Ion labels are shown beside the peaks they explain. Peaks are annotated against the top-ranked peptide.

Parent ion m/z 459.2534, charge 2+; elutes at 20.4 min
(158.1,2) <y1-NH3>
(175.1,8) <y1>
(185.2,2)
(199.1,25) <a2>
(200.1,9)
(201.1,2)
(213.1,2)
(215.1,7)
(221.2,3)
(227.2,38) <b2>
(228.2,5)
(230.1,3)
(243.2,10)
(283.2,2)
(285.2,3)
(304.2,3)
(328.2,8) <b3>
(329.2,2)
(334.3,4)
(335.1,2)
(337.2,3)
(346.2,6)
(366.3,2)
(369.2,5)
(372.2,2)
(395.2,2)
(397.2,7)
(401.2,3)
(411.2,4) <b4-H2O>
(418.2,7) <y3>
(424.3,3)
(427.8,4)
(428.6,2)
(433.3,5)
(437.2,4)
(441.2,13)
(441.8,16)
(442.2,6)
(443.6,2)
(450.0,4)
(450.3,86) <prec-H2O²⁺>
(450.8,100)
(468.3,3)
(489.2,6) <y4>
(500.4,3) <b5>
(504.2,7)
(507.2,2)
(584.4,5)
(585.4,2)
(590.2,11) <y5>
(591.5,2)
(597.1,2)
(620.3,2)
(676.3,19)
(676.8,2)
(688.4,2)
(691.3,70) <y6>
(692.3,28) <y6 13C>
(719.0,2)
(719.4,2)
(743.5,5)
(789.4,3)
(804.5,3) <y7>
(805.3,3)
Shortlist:
* ILTTAQDR (prob. 0.99)
Modified residues: none | Calculated mass: 916.4978 Da | From protein: Arp2/3 complex 41 kDa subunit (AB1Y20_012064, A0AB34IME9) | Precursor neutral mass: 916.492 Da | Residues the ladder does not order: Q6-D7

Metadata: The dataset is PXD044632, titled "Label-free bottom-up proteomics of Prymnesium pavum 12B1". Sample: Prymnesium parvum. Conditions of this sample: strain: 12B1; material: lyophilized cell pellet; extract: tryptic peptides (urea/SDS lysate). The digestion used trypsin. Acquired on Orbitrap Fusion with CID. Expect fragment mass errors of up to 0.5 m/z.